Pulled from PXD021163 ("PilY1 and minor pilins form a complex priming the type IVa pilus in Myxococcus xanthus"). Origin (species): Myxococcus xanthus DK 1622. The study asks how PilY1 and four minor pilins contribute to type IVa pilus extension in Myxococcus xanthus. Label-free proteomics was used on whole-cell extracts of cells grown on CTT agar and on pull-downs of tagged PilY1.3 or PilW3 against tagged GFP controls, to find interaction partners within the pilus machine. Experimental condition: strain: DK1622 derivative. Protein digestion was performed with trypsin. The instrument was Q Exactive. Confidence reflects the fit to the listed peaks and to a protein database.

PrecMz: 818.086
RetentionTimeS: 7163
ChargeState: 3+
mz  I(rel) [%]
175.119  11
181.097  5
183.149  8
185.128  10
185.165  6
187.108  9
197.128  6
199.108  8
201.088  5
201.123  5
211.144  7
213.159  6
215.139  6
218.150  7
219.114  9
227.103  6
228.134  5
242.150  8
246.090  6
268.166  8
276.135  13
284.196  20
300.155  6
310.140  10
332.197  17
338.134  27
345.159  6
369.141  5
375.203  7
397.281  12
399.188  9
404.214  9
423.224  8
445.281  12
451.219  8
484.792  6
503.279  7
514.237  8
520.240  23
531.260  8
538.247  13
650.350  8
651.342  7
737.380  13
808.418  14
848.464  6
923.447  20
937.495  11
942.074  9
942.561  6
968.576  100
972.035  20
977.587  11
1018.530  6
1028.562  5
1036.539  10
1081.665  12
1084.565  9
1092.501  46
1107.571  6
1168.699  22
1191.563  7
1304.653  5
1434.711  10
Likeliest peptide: SVMNVVFQLPTEALDASFVADAK
Conf.: 99%
Alternatives: none found
Mods: none; Chemical formula: C110H174N26O35S; Share of listed intensity explained: 19%; Cleavages seen: 12 of 22; Species: Myxococcus xanthus; Observed mass: 2451.236 Da; Order not fixed by the main ion series: S1-V2, M3-V5, V6-L9, P10-E12, A20-D21, A22-K23
Fragment annotation:
218.150 → y2
404.214 → y4
503.279 → y5
650.350 → y6
737.380 → y7
808.418 → y8
923.447 → y9
1036.539 → y10
1107.571 → y11
1434.711 → y14
187.108 → b2
531.260 → b5
1018.530 → b9
201.123 → y2-NH3
514.237 → b5-NH3